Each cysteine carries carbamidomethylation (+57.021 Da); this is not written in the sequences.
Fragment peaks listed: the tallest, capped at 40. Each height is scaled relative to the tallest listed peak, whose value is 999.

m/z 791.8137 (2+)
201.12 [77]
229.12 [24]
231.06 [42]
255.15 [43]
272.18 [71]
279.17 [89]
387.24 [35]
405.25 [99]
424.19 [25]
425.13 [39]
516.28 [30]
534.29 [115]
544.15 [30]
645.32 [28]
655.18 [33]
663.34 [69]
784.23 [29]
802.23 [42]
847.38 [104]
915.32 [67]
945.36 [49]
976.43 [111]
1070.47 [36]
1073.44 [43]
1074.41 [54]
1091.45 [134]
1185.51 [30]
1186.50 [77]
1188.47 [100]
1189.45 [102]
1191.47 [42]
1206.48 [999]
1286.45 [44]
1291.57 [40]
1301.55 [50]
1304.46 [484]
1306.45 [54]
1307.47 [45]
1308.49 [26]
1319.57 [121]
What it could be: {"KYLEES(+79.97)DEDDLF": "99%"}
Chemical formula: C66H96N13O30P
Mass error: +0.3 ppm
Share of listed intensity explained: 73%
Source protein: DNA topoisomerase 2-alpha (TOP2A, P11388)
Protein's organism: Homo sapiens
Observed mass: 1581.613 Da
Cleavage: one end was not made by the enzyme
Order not shown by the fragments: K1-L3, S6-D7, L11-F12
Assigned peaks:
* 201.12 = internal DL-CO
* 229.12 = internal DL
* 231.06 = internal DD
* 279.17 = y2
* 387.24 = b3-H2O
* 405.25 = b3
* 424.19 = b7-H3PO4++
* 516.28 = b4-H2O
* 534.29 = b4
* 645.32 = b5-H2O
* 663.34 = b5
* 847.38 = b7-H3PO4
* 945.36 = b7
* 976.43 = b8-H3PO4
* 1074.41 = b8
* 1091.45 = b9-H3PO4
* 1206.48 = b10-H3PO4
* 1286.45 = b10-H2O
* 1304.46 = b10
* 1319.57 = b11-H3PO4

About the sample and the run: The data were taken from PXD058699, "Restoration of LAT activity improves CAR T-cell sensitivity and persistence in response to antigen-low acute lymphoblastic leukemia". The sample analysed here came from Homo sapiens. Digestion of the proteins employed trypsin. Acquisition was done on Q Exactive HF-X. Processing: isotope clusters collapsed and converted to charge 1; other peaks left as measured.